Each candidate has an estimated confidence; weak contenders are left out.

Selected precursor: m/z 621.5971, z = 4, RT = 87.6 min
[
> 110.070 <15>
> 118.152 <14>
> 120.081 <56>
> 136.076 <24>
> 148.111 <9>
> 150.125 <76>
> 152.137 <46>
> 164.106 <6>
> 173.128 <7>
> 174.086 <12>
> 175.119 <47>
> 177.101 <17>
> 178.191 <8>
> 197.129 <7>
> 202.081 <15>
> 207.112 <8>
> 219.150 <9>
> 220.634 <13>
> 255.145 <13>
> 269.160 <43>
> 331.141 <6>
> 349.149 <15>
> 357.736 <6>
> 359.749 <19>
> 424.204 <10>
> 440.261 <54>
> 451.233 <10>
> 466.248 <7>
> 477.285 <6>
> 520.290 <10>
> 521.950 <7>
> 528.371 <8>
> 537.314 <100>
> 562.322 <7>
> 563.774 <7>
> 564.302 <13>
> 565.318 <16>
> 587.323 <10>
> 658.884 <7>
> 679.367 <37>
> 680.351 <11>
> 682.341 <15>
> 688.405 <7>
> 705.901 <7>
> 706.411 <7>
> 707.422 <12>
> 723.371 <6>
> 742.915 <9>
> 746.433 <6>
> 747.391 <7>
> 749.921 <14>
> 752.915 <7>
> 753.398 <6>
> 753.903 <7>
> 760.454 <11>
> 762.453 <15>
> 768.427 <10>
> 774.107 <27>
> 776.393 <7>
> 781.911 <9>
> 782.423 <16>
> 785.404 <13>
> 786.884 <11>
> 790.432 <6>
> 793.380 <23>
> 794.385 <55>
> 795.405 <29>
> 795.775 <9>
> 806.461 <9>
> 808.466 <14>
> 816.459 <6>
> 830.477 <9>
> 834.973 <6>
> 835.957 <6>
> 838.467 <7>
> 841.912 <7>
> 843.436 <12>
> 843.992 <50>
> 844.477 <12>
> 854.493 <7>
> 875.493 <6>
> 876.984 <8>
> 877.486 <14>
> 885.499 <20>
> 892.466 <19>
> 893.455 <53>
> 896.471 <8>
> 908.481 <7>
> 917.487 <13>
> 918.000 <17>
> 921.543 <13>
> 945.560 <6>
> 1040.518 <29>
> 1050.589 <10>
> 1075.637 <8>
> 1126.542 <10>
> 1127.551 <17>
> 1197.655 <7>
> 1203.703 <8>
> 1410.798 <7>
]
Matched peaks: 175.119 y1, 440.261 y4, 220.634 y4 2+, 537.314 y5, 269.160 y5 2+, 707.422 y7, 808.466 y8, 921.543 y9, 1050.589 y10, 1197.655 y11, 1410.798 y13, 705.901 y13 2+, 762.453 y14 2+, 746.433 y20 3+, 424.204 b7 2+, 781.911 b13 2+, 838.467 b14 2+, 917.487 b16 2+, 255.145 y2-NH3, 520.290 y5-NH3, 908.481 b16-H2O 2+, 120.081 imm F
Best candidate: (+28.03)-AM(+15.99)TK(+28.03)DNNLLGK(+28.03)FELTGIPPAPR
Posterior probability: 90%
Also possible: n/a
Modified residues: dimethylation on the N-terminus, oxidation on M2, dimethylation on K4 and dimethylation on K11 | Monoisotopic mass: 2482.3618 Da | Precursor mass error: -1.0 ppm | Share of listed intensity explained: 30% | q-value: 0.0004 | Stretches of unproven order: A1-M2, T3-N7, G10-K11, P19-P21

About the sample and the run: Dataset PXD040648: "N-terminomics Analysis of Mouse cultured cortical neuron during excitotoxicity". Sample organism: Mus musculus. The study asks which neuronal proteins are proteolytically processed during glutamate-induced excitotoxicity, using N-terminomics (TAILS) on cultured mouse cortical neurons. Untreated neurons and neurons treated with 100 µM glutamate, with or without 20 µM calpeptin, for 30 or 240 min were differentially dimethyl-labelled and combined 1:1, in three biological replicates. These runs appear to be fractions of a calpeptin plus glutamate, 240 min, replicate 3 mix. enzyme=trypsin. MS2 spectra: HCD, acquired on LTQ Orbitrap.